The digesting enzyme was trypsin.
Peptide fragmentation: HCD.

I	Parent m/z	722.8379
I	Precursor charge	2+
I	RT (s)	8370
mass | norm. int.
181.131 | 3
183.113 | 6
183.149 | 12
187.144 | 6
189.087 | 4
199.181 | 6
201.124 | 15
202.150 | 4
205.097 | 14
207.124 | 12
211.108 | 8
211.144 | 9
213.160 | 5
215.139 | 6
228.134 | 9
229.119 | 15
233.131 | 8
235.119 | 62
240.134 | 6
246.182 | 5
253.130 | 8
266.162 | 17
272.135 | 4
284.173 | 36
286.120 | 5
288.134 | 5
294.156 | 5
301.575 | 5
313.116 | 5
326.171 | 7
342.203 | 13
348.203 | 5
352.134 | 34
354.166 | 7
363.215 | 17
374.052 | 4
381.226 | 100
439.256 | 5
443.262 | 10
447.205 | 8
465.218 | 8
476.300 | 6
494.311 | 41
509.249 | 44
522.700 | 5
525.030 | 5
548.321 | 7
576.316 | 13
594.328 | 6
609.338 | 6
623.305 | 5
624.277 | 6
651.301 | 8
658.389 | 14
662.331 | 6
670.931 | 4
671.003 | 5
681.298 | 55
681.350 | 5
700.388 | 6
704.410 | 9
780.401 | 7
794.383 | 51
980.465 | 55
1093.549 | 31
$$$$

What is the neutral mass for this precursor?
Take the m/z, subtract 1.00728, multiply what remains by 2, and you get 1443.661 Da.

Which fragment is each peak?
y8 (980.465), y6 (681.298), y7 (794.383), y4 (509.249), b3 (352.134), y9 (1093.549), b2 (205.097), b5 (651.301), b4-H2O (447.205), b4 (465.218), y5 (624.277), b6-CH4SO (700.388), a5 (623.305), b3-CH4SO (288.134), y2-NH3 (272.135)

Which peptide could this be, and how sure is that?
GFM(ox)LWIGDGYNR
Estimated probability: 99%
Lower-ranked matches: none